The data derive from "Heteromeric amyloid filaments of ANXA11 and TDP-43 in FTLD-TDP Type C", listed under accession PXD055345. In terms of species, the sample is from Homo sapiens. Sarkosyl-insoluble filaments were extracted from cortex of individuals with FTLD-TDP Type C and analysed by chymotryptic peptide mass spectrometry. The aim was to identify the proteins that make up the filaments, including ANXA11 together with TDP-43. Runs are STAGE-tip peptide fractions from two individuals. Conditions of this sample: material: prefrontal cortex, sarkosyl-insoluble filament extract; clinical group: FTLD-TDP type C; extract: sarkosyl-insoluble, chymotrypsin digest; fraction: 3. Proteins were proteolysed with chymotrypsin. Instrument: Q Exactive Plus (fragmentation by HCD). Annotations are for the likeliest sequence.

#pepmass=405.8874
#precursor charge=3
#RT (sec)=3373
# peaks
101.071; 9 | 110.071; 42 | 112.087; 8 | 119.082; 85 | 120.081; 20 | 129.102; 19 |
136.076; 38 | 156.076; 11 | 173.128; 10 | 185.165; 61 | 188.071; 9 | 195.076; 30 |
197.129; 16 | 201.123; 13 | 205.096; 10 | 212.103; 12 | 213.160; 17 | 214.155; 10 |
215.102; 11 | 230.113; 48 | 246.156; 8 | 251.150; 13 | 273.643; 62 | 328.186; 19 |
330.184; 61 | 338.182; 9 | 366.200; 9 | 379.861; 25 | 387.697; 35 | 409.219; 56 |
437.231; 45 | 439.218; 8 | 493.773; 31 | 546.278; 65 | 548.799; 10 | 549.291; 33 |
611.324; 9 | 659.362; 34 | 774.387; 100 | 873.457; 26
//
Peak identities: 101.071 (imm(Q)) | 110.071 (imm(H)) | 112.087 (imm(R-NH3)) | 136.076 (imm(Y)) | 185.165 (LV-CO internal) | 212.103 (b2-H2O) | 213.160 (LV internal) | 215.102 (VD internal) | 230.113 (b2) | 251.150 (LH internal) | 273.643 (y4++) | 328.186 (LVD internal) | 330.184 (y5++) | 338.182 (y2) | 387.697 (y6++) | 409.219 (y3) | 437.231 (y7++) | 493.773 (y8++) | 546.278 (y4) | 548.799 (y9-H2O++) | 549.291 (y9-NH3++) | 659.362 (y5) | 774.387 (y6) | 873.457 (y7)
Proposed sequence: TQLVDLHARY
Match confidence: almost certain
PTMs: none
Molecular formula: C54H86N16O16
Theoretical neutral mass: 1214.6408 Da
Share of listed intensity explained: 74%
Bonds covered: 7 of 9
Organism: Homo sapiens
Measured neutral mass: 1214.640 Da